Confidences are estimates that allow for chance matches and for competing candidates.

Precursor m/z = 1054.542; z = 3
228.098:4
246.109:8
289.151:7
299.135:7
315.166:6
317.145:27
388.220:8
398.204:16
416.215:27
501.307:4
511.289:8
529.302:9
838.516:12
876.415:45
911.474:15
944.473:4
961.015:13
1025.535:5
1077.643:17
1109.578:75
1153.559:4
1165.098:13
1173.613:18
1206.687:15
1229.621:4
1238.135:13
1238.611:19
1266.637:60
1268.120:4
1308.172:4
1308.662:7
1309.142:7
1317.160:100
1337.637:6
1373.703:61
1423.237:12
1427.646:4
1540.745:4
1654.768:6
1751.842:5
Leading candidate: TSGAVITGEQPAEVGGERTDEPAAPAPITLAR, 90%
Molecular formula: C134H221N39O49; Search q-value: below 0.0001; From protein: Pyruvate dehydrogenase E1 component, beta subunit (FRAAL0070, Q0RUI7); Order not shown by the fragments: T1-G3, P11-A12, G15-D20, P22-A24, P25-R32
Assignments:
228.098:4 [b3-H2O]
246.109:8 [b3]
289.151:7 [a4]
299.135:7 [b4-H2O]
315.166:6 [int. SGAV]
317.145:27 [b4]
388.220:8 [a5]
398.204:16 [b5-H2O]
416.215:27 [b5]
501.307:4 [a6]
511.289:8 [b6-H2O]
529.302:9 [b6]
838.516:12 [y8]
876.415:45 [?]
911.474:15 [y18++]
944.473:4 [b10]
961.015:13 [y19++]
1025.535:5 [y20++]
1077.643:17 [y11]
1109.578:75 [y22++]
1153.559:4 [b24-H2O++]
1165.098:13 [y23-NH3++]
1173.613:18 [y23++]
1206.687:15 [y12]
1229.621:4 [y24-NH3++]
1238.135:13 [y24++]
1238.611:19 [?]
1266.637:60 [y25++]
1268.120:4 [?]
1308.172:4 [y26-H2O++]
1308.662:7 [y26-NH3++]
1309.142:7 [?]
1317.160:100 [y26++]
1337.637:6 [?]
1373.703:61 [y27++]
1423.237:12 [y28++]
1427.646:4 [?]
1540.745:4 [?]
1654.768:6 [?]
1751.842:5 [?]

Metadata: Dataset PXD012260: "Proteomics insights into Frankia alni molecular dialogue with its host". Sample organism: Frankia alni ACN14a. Sample details: strain: ACN14a. The proteins had been digested by trypsin. Spectra from Q Exactive.